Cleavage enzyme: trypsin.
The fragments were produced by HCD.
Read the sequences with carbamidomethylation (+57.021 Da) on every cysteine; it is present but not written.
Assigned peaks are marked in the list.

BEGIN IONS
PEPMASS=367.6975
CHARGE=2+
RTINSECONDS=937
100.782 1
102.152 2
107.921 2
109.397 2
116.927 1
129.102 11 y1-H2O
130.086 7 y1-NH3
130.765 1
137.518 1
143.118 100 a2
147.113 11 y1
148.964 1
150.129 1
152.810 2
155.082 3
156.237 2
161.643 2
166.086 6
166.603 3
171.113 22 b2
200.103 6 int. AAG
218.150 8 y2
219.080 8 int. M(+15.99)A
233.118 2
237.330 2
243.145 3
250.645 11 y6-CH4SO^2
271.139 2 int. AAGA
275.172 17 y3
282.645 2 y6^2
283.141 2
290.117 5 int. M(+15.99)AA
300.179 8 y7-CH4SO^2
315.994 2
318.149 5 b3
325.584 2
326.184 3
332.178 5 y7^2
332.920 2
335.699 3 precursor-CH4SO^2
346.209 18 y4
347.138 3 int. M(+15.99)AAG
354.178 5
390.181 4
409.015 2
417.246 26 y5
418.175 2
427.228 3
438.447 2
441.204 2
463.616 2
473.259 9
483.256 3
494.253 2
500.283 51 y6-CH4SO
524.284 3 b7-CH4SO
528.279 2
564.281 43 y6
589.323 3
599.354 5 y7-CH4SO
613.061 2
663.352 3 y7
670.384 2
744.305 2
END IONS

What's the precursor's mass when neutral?
In daltons, 733.380, from (m/z − 1.00728) × 2.

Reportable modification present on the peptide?
Yes. Modification(s): oxidation on M3.

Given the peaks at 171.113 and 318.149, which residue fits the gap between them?
That is a gap of 147.036, so it matches methionine (M) with oxidation (residue mass 147.035).

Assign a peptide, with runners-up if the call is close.
#1 AVM(+15.99)AAGAK | very strong, 99%

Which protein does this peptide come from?
Sarcosine dehydrogenase, mitochondrial (SARDH, Q9UL12), residues 750 to 757.

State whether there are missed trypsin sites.
No, none.

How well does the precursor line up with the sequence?
By calculation the m/z is 367.6969, which means an error of +1.6 ppm.

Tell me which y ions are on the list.
y1, y2, y3, y4, y5, y6 and y7.